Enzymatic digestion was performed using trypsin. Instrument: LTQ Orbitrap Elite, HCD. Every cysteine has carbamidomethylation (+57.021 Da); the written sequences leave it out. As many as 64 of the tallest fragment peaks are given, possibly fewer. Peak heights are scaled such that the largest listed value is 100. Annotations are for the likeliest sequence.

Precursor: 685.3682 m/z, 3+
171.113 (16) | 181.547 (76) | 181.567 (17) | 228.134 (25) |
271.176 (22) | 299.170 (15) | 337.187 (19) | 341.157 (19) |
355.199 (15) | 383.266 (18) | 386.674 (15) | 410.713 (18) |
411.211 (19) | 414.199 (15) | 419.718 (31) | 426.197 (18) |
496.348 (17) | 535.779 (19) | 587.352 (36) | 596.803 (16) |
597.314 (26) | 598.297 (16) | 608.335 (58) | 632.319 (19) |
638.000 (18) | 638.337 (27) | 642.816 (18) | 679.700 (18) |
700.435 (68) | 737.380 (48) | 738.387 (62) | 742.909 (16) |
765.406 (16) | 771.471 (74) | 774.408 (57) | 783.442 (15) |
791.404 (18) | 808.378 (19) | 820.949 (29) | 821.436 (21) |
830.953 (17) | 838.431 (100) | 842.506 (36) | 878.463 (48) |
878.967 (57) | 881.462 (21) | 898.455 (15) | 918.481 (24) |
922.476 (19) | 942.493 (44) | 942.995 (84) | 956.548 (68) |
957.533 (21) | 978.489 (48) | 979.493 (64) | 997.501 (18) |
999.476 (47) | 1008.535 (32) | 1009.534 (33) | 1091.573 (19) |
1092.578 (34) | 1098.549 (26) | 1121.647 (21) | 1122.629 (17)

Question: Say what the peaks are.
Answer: 587.352: y5 | 700.435: y6 | 771.471: y7 | 842.506: y8 | 956.548: y9 | 742.909: y14++ | 820.949: y16++ | 878.463: y17++ | 942.493: y19++ | 171.113: b2 | 228.134: b3 | 299.170: b4 | 414.199: b5 | 999.476: b11 | 1098.549: b12 | 783.442: y15-H2O++ | 271.176: a4 | 679.700: p-NH3+++ | 878.967: y17++ iso1 | 942.995: y19++ iso1

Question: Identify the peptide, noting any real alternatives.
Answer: GLGADGVDKDAVNAAIQQAIK
Assignment confidence: confident
Also possible: -